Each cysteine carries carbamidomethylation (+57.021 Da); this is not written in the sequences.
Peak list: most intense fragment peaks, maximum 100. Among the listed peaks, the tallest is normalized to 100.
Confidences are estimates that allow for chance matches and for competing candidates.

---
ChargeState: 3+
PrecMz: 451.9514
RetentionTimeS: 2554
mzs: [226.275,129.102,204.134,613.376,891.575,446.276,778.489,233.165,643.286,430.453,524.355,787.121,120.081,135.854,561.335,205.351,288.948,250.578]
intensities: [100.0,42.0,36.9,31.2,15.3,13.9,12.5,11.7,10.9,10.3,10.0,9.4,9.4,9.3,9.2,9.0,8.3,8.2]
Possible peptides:
  KALRPGAVILMGK [fairly high, 90%]
Molecular formula: C61H112N18O14S
Calculated mass: 1352.8326 Da
Error: -0.2 ppm
Bond coverage: 3 of 12
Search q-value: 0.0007
From protein: 60S acidic ribosomal protein P0 (CHLRE_12g520500v5, A8J5Z0)
Observed mass: 1352.832 Da
Order taken from the database: A2-V8, I9-M11, G12-K13
Matched peaks:
mz,ion
204.134,y2
561.335,y5
613.376,y12^2+
129.102,y1-H2O
446.276,parent-NH3^3+

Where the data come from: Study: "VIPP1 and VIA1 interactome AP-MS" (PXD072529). The study covers Synechocystis sp. PCC 6803 and Chlamydomonas reinhardtii. The sample: extract: co-immunoprecipitation eluate, in-gel trypsin digest. Protease: trypsin. Fragmentation: HCD.